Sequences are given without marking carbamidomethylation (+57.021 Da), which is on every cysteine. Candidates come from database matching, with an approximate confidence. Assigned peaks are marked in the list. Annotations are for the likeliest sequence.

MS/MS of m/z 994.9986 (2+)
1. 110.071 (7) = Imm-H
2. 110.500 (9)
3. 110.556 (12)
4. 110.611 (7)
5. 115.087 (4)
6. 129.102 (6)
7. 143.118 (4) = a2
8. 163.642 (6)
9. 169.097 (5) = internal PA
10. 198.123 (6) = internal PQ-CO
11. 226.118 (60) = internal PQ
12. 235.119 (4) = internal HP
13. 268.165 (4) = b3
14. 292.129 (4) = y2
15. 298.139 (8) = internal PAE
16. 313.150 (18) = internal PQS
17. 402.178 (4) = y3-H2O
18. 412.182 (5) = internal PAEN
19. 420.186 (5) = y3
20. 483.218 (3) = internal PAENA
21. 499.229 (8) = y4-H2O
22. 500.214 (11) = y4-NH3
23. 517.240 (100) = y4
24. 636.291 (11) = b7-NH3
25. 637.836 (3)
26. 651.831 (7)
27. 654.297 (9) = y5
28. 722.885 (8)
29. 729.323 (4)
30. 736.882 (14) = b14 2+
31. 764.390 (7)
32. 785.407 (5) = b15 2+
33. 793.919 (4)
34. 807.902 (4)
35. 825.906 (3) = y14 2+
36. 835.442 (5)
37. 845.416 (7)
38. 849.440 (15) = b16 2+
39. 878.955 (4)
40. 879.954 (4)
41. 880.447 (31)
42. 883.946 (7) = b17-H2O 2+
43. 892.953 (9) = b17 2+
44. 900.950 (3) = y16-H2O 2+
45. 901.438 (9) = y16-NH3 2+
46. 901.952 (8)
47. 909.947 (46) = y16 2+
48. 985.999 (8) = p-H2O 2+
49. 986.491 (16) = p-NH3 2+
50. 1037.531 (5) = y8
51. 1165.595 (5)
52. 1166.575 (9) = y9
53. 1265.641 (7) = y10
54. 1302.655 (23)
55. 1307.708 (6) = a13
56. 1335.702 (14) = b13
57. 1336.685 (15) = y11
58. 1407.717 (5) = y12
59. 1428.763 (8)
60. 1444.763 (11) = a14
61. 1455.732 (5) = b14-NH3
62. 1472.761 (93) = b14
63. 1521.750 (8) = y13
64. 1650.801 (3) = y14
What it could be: {"GLPAENAAVERNLHPQSW": 0.99}
Elemental formula: C87H133N27O27
Monoisotopic mass: 1987.9864 Da
Mass error: -1.9 ppm
Share of listed intensity explained: 77%
Backbone bonds with an ion: 14 of 17
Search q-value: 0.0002
Protein match: Leucine--tRNA ligase, mitochondrial (LARS2, Q15031)
Protein positions: 132-149
Observed mass: 1987.983 Da

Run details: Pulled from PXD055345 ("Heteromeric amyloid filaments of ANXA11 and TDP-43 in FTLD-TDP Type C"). organism=Homo sapiens. Sarkosyl-insoluble filaments were extracted from cortex of individuals with FTLD-TDP Type C and analysed by chymotryptic peptide mass spectrometry. The aim was to identify the proteins that make up the filaments, including ANXA11 together with TDP-43. Runs are STAGE-tip peptide fractions from two individuals. Conditions of this sample: material: prefrontal cortex, sarkosyl-insoluble filament extract; clinical group: FTLD-TDP type C; extract: sarkosyl-insoluble, chymotrypsin digest; fraction: 3. Digestion: chymotrypsin. Measured on Q Exactive Plus (HCD).